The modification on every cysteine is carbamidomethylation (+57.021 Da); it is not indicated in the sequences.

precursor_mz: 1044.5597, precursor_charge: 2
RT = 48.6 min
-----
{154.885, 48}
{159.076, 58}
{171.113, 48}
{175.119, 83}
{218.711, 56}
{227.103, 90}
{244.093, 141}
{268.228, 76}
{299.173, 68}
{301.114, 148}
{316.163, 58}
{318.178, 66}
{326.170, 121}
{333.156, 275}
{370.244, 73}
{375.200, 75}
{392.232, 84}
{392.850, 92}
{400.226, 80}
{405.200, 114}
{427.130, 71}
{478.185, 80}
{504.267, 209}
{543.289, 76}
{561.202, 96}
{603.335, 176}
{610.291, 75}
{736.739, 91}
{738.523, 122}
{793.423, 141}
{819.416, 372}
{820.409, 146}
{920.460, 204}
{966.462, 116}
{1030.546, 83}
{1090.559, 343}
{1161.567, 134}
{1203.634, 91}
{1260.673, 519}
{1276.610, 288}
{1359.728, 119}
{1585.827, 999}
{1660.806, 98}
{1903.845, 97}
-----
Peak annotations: y1 +R (175.119); y8 (819.416); y9 +T (920.460); y11 +GI (1090.559); y12 +L (1203.634); y13 +G (1260.673); y14 +V (1359.728); y16 +PE (1585.827); y16++ (793.423); b2 +AV (171.113); b3 +F (318.178); b4 +G (375.200); internal GT (159.076); internal PE (227.103); internal PEV (326.170); internal FGQ (333.156)
Best match: AVFGQPEVGLGITPGFGGTQR (confidence 90%)
Modifications: none | Molecular formula: C94H146N26O28 | Precursor error: +11.9 ppm | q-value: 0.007 | Protein match: short-chain-enoyl-CoA hydratase (crt, B0M9N3) | Residues: 125-145 | Observed mass: 2087.105 Da | Order taken from the database: A1-V2, P6-E7, G11-I12, P14-Q20

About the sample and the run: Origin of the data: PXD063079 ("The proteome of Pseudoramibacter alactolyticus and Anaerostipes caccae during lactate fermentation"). Species listed for the study: Anaerostipes caccae and Pseudoramibacter alactolyticus. Conditions of this sample: material: cells; time: mid-exponential phase. The proteins had been digested by trypsin. MS2 spectra: HCD, acquired on Q Exactive.